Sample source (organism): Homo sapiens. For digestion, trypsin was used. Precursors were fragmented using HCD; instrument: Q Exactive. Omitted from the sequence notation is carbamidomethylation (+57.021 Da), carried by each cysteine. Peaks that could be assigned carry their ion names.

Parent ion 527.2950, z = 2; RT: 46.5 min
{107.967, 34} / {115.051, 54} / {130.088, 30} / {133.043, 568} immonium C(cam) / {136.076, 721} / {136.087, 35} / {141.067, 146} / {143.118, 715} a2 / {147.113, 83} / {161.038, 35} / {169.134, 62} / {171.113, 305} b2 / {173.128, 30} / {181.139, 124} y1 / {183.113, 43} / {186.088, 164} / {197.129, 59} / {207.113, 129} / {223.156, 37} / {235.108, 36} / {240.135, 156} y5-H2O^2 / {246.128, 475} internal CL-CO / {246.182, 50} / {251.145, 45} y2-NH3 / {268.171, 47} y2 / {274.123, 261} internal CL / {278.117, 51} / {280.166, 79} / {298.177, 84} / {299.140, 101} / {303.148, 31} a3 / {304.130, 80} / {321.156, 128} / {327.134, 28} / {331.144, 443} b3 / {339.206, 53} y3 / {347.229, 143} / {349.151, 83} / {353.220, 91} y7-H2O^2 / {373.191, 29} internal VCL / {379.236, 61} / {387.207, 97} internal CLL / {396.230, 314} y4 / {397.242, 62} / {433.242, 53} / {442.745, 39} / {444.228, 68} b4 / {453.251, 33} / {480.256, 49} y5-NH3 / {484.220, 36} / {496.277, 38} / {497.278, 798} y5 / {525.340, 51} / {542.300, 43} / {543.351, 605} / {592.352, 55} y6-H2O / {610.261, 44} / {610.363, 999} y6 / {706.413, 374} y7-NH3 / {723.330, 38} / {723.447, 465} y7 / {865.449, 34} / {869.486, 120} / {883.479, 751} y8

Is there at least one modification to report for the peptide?
Yes, the peptide carries a heavy SILAC label on R10.

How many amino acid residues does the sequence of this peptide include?
Number of residues: 10.

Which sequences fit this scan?
AVCLLTGASR(+6)
Certainty: very strong, 99%

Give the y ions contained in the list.
y1, y2, y3, y4, y5, y6, y7 and y8.